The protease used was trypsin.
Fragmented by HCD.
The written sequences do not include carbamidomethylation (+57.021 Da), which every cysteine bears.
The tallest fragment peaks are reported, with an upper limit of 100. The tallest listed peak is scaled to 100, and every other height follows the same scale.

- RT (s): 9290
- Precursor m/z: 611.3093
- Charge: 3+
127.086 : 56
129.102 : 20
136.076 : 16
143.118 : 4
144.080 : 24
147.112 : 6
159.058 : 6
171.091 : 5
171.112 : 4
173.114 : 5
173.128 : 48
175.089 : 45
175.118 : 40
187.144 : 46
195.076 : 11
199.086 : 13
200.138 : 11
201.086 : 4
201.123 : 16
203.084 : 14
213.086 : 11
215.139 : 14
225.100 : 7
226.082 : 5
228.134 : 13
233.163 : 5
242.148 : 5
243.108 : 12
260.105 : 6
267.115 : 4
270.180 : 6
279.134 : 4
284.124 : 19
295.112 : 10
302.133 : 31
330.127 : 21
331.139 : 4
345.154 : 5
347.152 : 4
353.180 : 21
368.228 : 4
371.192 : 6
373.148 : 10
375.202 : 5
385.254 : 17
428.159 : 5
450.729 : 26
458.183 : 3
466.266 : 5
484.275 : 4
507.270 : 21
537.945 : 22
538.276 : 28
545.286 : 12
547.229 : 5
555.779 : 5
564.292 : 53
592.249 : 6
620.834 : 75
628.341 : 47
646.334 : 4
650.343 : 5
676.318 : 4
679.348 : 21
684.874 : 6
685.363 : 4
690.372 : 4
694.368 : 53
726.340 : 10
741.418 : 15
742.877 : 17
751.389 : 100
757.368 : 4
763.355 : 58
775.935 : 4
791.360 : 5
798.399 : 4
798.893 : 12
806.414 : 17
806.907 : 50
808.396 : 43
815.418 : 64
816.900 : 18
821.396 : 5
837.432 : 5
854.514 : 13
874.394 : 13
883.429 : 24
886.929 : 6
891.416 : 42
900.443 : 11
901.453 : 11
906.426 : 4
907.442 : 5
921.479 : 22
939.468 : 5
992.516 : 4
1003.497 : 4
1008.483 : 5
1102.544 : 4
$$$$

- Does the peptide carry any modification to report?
  Negative.

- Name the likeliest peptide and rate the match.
  AMQNFLNLPEVERDR
Conf.: high, 99%

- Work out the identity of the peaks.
  175.118  y1
900.443  y7
450.729  y7^2
507.270  y8^2
564.292  y9^2
620.834  y10^2
694.368  y11^2
751.389  y12^2
815.418  y13^2
203.084  b2
331.139  b3
592.249  b5
883.429  y7-17
555.779  y9-17^2
685.363  y11-18^2
742.877  y12-17^2
806.414  y13-18^2
806.907  y13-17^2
428.159  b4-17
175.089  a2
375.202  NFL internal
726.340  PEVERD internal
901.453  y7 iso1

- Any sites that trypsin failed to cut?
  1 left uncut: after R13.

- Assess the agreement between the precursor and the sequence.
  Error in ppm: +0.8 (calculated m/z 611.3088).

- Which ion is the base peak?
  The peak at m/z 751.389 comes from y12^2, that is, the last 12 residues (NFLNLPEVERDR), charge 2+.

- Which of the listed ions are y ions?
  y1, y7, y8, y9, y10, y11, y12 and y13.